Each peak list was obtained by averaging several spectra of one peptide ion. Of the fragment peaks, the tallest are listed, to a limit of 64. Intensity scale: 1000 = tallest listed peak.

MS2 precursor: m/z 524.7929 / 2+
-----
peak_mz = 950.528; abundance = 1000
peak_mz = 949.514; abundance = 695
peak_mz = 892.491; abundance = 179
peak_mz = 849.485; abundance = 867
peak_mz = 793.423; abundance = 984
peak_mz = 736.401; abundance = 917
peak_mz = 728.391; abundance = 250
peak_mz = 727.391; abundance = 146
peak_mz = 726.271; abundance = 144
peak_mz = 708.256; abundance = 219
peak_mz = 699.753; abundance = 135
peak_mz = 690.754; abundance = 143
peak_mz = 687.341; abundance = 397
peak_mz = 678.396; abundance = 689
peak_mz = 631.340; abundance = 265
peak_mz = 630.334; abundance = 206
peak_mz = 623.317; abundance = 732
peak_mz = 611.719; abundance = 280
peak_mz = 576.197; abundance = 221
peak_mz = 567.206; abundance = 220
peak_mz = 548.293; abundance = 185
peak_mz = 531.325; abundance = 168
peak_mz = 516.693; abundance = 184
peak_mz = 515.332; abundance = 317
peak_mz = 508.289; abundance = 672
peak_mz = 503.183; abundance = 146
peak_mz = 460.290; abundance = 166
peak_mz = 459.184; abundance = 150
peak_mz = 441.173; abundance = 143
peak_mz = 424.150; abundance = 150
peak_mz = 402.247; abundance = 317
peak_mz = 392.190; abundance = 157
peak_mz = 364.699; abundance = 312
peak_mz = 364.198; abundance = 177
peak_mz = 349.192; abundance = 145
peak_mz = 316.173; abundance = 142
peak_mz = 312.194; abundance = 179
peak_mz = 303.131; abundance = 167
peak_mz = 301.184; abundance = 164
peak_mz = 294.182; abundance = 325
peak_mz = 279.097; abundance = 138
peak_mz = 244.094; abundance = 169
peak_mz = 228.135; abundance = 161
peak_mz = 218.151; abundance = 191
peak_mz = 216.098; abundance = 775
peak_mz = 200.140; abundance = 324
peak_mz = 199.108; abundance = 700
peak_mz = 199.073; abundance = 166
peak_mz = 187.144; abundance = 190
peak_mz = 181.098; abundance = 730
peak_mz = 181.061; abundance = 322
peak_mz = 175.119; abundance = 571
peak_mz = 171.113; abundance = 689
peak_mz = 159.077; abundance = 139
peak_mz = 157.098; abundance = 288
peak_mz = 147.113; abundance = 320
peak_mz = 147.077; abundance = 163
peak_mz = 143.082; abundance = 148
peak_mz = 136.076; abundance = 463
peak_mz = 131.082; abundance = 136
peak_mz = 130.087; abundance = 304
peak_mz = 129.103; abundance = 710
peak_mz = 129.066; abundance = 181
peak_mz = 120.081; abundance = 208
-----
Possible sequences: {"VGVDYLINR": "99%"}
PTMs: none; Calculated monoisotopic mass: 1047.5713 Da; Intensity explained: 25%; Protein: Outer membrane protein W (ompW, P0A915); Organism: Escherichia coli; Order taken from the database: I7-N8
Peak identities:
- 129.103: a2
- 136.076: imm. Y
- 157.098: b2
- 175.119: y1
- 402.247: y3
- 515.332: y4
- 678.396: y5
- 793.423: y6
- 892.491: y7
- 949.514: y8

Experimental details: Derived from Escherichia coli. Fragmentation method: HCD.